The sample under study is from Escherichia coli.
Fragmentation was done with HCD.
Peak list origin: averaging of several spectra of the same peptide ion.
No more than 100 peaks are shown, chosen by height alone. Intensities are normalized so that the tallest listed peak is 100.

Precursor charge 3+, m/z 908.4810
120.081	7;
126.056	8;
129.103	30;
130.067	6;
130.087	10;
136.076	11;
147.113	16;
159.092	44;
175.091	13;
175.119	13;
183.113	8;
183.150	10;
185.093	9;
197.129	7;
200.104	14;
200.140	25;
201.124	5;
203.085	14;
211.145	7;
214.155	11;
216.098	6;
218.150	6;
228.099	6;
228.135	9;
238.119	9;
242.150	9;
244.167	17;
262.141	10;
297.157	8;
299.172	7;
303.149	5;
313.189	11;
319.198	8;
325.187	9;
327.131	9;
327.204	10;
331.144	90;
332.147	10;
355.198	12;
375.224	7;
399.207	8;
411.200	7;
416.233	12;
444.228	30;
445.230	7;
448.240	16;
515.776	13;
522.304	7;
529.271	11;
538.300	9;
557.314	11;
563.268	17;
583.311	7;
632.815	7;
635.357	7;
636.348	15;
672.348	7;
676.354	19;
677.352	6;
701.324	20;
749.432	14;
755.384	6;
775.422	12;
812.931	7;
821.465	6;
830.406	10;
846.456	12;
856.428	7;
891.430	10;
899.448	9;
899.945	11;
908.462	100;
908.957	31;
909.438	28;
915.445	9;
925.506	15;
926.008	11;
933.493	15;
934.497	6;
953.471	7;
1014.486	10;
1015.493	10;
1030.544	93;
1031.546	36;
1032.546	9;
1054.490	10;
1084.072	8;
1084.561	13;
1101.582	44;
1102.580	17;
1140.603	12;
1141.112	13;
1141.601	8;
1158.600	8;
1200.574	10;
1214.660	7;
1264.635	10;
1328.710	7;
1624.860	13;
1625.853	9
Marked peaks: 129.103 [y1-18], 130.087 [y1-17], 147.113 [y1], 175.091 [a2], 185.093 [internal PS], 200.104 [internal AQ], 200.140 [y2-18], 201.124 [y2-17], 203.085 [b2], 214.155 [internal QI-28], 218.150 [y2], 228.135 [internal NI], 242.150 [internal QI], 297.157 [internal PAQ], 299.172 [internal NIA], 303.149 [a3], 313.189 [internal AQI], 319.198 [y3], 327.204 [internal TPK], 331.144 [b3], 332.147 [b3 13C], 355.198 [internal PSAV], 411.200 [internal PAQN], 416.233 [a4], 444.228 [b4], 445.230 [b4 13C], 448.240 [y4], 515.776 [y10(2+)], 522.304 [internal PKPAQ], 557.314 [b5], 563.268 [y5], 583.311 [internal PSAVID], 636.348 [internal PKPAQN], 676.354 [y6], 677.352 [y6 13C], 755.384 [b14(2+)], 775.422 [y7], 812.931 [y16(2+)], 846.456 [y8], 856.428 [b8-18], 925.506 [y18(2+)], 926.008 [y18(2+) 13C], 933.493 [y9], 934.497 [y9 13C], 953.471 [b9-18], 1030.544 [y10], 1031.546 [y10 13C], 1032.546 [y10 13C2], 1084.072 [y21(2+)], 1084.561 [y11-17], 1101.582 [y11], 1102.580 [y11 13C], 1140.603 [y22(2+)], 1141.112 [y22(2+) 13C], 1141.601 [y22(2+) 13C2], 1214.660 [y12], 1328.710 [y13], 1624.860 [y16], 1625.853 [y16 13C]
Shortlist:
  MAQILDTTPKPAQNIAPSAVIDETAK, 99%
Molecular formula: C118H199N31O40S; Calculated mass: 2722.4211 Da